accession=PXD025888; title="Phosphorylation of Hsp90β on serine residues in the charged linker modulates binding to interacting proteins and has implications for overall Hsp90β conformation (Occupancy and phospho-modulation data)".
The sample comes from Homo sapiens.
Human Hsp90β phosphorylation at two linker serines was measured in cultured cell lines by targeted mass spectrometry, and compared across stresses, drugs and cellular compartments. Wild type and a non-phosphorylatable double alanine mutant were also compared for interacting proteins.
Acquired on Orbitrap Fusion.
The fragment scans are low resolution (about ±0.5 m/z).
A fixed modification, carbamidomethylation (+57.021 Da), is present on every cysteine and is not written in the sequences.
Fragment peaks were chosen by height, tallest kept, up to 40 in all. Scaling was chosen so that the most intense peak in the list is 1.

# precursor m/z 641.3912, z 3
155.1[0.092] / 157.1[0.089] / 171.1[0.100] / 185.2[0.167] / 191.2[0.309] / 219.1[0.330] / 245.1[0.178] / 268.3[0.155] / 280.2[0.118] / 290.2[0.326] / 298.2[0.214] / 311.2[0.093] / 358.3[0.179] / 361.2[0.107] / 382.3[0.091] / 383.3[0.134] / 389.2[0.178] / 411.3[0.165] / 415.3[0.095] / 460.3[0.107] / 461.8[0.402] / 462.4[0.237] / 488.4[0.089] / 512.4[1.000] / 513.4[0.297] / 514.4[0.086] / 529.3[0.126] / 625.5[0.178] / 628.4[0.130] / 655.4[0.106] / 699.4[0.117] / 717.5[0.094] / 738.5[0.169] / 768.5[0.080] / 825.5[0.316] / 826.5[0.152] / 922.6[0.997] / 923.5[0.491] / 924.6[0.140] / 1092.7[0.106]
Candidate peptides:
1. AFAVVASALGIPSLLPFLK(+8): very high
Modified residues: a heavy SILAC label on K19
Molecular formula: C88[13C]6H152N18[15N]2O22
Precursor mass error: -0.7 ppm
Cleavages seen: 15 of 18
Observed mass: 1921.152 Da
Marked peaks: y1 at 155.1, a2 at 191.2, b2 at 219.1, y2 at 268.3, b6(2+) at 280.2, b3 at 290.2, a4 at 361.2, b4 at 389.2, y3 at 415.3, a5 at 460.3, y8(2+) at 461.8, b5 at 488.4, y4 at 512.4, y4 iso1 at 513.4, y5 at 625.5, b7-18 at 628.4, b8-18 at 699.4, b8 at 717.5, y6 at 738.5, y7 at 825.5, y7 iso1 at 826.5, y8 at 922.6, y8 iso1 at 923.5, y10 at 1092.7